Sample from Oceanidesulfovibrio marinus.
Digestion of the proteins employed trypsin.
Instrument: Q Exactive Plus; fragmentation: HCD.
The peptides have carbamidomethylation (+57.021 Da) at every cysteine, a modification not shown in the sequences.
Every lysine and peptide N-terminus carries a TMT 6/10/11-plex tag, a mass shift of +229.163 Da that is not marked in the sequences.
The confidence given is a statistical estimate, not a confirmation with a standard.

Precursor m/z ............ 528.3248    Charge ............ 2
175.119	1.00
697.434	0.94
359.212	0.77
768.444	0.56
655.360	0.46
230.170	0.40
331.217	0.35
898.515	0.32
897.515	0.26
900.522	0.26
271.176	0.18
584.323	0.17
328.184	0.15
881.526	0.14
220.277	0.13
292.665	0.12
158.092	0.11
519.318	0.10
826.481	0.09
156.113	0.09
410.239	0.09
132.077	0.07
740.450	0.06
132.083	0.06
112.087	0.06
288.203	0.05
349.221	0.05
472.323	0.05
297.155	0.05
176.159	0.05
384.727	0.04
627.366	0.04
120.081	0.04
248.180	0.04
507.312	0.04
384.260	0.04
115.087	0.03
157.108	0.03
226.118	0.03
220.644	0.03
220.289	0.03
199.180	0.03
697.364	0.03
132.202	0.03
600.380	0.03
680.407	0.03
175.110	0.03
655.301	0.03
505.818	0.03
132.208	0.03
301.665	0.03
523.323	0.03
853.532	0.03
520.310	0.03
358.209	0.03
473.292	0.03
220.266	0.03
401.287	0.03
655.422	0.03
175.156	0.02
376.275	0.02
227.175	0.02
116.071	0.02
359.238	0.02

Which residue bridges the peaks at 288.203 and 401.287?
A gap of 113.084 fits leucine or isoleucine (L/I), residue mass 113.084.

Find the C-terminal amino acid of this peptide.
Arginine, R.

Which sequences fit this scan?
EPQALIR
Est. probability: 0.99

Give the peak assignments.
y1 at 175.119, y6 at 697.434, b1 at 359.212, b5 at 768.444, b4 at 655.360, intact tag at 230.170, a1 at 331.217, y2-NH3 at 271.176, b3 at 584.323, b6 at 881.526, y1-NH3 at 158.092, parent-H2O++ at 519.318, PQAL internal at 410.239, a5 at 740.450, Imm-R-NH3 at 112.087, y2 at 288.203, y6++ at 349.221, y4 at 472.323, PQA internal at 297.155, a4 at 627.366, y3-NH3 at 384.260, y1-H2O at 157.108, PQ internal at 226.118, LI-CO internal at 199.180, y5 at 600.380, y6-NH3 at 680.407, PQALI internal at 523.323, a6 at 853.532, y3 at 401.287, LI internal at 227.175